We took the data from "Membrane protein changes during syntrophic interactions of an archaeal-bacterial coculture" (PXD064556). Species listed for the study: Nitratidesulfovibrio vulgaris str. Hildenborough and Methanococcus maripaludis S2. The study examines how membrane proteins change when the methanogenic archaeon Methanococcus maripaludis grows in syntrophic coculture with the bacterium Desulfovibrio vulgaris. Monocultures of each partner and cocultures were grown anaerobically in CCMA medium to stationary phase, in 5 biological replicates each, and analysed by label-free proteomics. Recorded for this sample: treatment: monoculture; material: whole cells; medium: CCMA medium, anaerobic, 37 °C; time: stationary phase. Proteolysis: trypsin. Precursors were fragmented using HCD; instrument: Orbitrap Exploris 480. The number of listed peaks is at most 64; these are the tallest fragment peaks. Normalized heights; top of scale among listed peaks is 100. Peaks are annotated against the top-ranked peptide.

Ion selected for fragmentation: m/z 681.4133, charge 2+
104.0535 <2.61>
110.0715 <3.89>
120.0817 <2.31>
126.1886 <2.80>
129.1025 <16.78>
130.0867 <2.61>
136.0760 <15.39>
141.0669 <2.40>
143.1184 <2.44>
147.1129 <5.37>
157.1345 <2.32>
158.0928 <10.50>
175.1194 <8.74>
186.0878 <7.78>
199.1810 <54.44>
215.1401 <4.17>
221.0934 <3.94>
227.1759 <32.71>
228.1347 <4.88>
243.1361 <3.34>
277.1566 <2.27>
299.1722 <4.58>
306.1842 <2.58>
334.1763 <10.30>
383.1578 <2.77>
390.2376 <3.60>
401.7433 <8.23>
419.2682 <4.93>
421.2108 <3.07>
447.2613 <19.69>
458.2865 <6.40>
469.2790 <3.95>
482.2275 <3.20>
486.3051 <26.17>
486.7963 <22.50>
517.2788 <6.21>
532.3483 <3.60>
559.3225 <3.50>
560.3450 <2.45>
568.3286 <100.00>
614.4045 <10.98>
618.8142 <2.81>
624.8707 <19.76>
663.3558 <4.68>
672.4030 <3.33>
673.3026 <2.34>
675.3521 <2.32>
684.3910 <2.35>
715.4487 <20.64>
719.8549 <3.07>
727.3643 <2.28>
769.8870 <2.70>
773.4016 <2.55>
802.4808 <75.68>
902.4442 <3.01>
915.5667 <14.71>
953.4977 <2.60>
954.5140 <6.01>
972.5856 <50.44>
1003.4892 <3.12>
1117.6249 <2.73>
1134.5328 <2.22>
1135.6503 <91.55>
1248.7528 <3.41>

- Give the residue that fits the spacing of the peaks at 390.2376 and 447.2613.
  Difference 57.0237, in line with glycine (G) (residue mass 57.0215).

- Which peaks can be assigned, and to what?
  * 136.0760 = imm. Y
* 158.0928 = y1-NH3
* 175.1194 = y1
* 199.1810 = a2
* 215.1401 = internal TI
* 221.0934 = internal YG
* 227.1759 = b2
* 277.1566 = internal IY
* 334.1763 = internal IYG
* 390.2376 = b3
* 401.7433 = y7(2+)
* 419.2682 = a4
* 421.2108 = internal YGIS
* 447.2613 = b4
* 458.2865 = y8(2+)
* 469.2790 = y4-NH3
* 486.3051 = y4
* 486.7963 = y9(2+)
* 532.3483 = a5
* 559.3225 = y10-H2O(2+)
* 560.3450 = b5
* 568.3286 = y10(2+)
* 614.4045 = y5
* 624.8707 = y11(2+)
* 672.4030 = precursor-H2O(2+)
* 715.4487 = y6
* 802.4808 = y7
* 915.5667 = y8
* 972.5856 = y9
* 1135.6503 = y10

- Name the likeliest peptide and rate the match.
  IIYGISTKPTIR (confidence 0.99)

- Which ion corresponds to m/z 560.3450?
  Ion b5 is the peak at m/z 560.3450: the first 5 residues (IIYGI), charge 1+.

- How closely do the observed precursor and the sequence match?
  Against the calculated m/z of 681.4112, the error is +3.1 ppm.

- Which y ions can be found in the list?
  y1, y4, y5, y6, y7, y8, y9, y10 and y11.